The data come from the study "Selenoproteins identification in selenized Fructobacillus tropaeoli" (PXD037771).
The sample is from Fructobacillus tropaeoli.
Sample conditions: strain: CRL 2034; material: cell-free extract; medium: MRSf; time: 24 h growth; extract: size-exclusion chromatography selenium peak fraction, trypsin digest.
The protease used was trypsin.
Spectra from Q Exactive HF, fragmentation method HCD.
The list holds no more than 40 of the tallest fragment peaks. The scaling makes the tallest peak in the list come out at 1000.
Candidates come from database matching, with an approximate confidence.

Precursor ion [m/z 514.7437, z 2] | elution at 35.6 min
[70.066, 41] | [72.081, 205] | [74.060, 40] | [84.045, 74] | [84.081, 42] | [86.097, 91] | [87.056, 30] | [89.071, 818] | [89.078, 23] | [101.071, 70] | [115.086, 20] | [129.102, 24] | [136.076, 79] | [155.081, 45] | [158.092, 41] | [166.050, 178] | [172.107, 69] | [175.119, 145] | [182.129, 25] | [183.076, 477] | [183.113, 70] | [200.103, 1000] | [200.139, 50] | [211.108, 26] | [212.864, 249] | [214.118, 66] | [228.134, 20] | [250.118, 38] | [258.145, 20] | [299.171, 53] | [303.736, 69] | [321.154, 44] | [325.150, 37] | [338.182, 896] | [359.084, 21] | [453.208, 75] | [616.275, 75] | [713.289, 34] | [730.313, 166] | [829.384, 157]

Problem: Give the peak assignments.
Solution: b2 200.103 | y2 338.182 | b2-NH3 183.076 | imm(V) 72.081 | y5 730.313 | y6 829.384 | y1 175.119 | imm(Y) 136.076 | y3 453.208 | y4 616.275 | imm(Q-NH3) 84.045 | imm(Q) 101.071 | a2 172.107 | internal-VN 214.118 | b3 299.171 | internal-QV-CO 200.139 | y2-NH3 321.154 | y1-NH3 158.092 | y5-NH3 713.289 | imm(N) 87.056 | internal-QV 228.134

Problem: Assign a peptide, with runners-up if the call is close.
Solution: AQVNYDYR, probability 99%

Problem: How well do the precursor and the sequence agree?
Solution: A theoretical m/z of 514.7434 puts the error at +0.5 ppm.

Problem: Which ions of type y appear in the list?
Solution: y1, y2, y3, y4, y5 and y6.

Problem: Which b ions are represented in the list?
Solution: b2 and b3.

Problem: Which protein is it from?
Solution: Protein DltD (R53137_KAKDMLNK_00773, A0ABN9YRA3), residues 289 to 296 (not unique: other genes encoding it, 1).